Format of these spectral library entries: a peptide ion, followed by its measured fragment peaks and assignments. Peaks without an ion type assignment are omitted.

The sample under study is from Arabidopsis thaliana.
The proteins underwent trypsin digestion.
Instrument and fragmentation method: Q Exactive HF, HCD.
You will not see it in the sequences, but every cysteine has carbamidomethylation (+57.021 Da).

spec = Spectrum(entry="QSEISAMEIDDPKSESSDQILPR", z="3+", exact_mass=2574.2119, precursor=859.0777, peakList=[(101.0716, 4, "a1+"), (175.1199, 4, "y1+"), (188.1029, 6, "a2+"), (198.0874, 16, "b2-H2O+"), (199.0716, 7, "b2-NH3+"), (201.1235, 11, "int(IS)"), (216.0986, 25, "b2+"), (226.1551, 20, "int(PK)"), (244.0922, 6, "int(DQ)"), (272.1711, 31, "y2+"), (327.1299, 19, "b3-H2O+"), (328.1148, 29, "b3-NH3+"), (345.1401, 29, "b3+"), (385.2562, 8, "y3+"), (419.1580, 16, "int(SAME)"), (440.2135, 4, "b4-H2O+"), (441.1982, 21, "b4-NH3+"), (458.2211, 6, "b4+"), (498.3347, 4, "y4+"), (528.2291, 14, "b5-NH3+"), (599.2644, 4, "b6-NH3+"), (626.3981, 20, "y5+"), (630.3368, 4, "y11++"), (670.3456, 6, "y12-NH3++"), (678.8589, 100, "y12++"), (730.3126, 6, "b7-NH3+"), (736.3649, 6, "y13++"), (828.4601, 5, "y7+"), (850.4243, 20, "y15++"), (853.0779, 55, "parent-H2O+++"), (914.9467, 24, "y16++"), (915.4711, 27, "y8+"), (980.4833, 23, "y17++"), (1015.9911, 29, "y18++"), (1044.5276, 6, "y9+"), (1059.5016, 66, "y19++"), (1116.0446, 21, "y20++"), (1131.5619, 26, "y10+"), (1180.5645, 19, "y21++"), (1201.5067, 26, "b11-H2O+"), (1202.4927, 14, "b11-NH3+"), (1224.0902, 6, "y22++"), (1356.7137, 39, "y12+")])
Confidence: 99%